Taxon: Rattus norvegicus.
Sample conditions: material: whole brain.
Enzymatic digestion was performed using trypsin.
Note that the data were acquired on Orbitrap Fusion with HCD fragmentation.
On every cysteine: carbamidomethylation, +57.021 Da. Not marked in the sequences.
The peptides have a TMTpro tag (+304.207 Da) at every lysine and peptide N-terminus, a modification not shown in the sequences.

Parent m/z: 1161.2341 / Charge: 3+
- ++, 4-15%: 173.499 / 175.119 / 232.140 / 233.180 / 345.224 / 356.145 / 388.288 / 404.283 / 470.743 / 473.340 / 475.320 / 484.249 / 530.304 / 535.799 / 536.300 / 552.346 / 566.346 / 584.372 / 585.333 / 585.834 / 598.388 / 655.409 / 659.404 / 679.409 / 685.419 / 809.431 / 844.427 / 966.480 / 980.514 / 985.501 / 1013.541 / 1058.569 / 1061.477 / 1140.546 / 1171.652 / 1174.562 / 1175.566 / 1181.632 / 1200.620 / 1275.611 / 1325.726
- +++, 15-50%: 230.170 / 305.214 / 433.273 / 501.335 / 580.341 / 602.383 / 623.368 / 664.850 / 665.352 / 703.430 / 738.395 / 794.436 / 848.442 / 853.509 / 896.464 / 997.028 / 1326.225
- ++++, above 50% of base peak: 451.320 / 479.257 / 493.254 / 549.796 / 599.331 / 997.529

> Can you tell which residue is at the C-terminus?
R, that is, arginine.

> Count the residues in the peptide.
The peptide has 30 residues.

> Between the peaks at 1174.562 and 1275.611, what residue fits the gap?
Spacing 101.049 -> threonine (T), residue mass 101.048.

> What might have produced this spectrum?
{"VASGNDHLVMLTTDGDLYTLGCGEQGQLGR": "99%"}

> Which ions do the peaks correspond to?
175.119 y_1+; 232.140 y_2+; 345.224 y_3+; 530.304 y_5+; 844.427 y_8+; 1061.477 y_10+; 1174.562 y_11+; 1275.611 y_12+; 404.283 b_1+; 475.320 b_2+; 848.442 b_6+; 985.501 b_7+; 493.254 b_7++; 549.796 b_8++; 599.331 b_9++; 664.850 b_10++; 484.249 b_7-H2O++; 305.214 cleaved tag; 665.352 b_10++ M+1; 1175.566 y_11+ M+1

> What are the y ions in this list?
y1, y2, y3, y5, y8, y10, y11 and y12.

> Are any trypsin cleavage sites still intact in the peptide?
There are none.

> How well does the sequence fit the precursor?
Error in ppm: -3.8 (calculated m/z 1161.2385).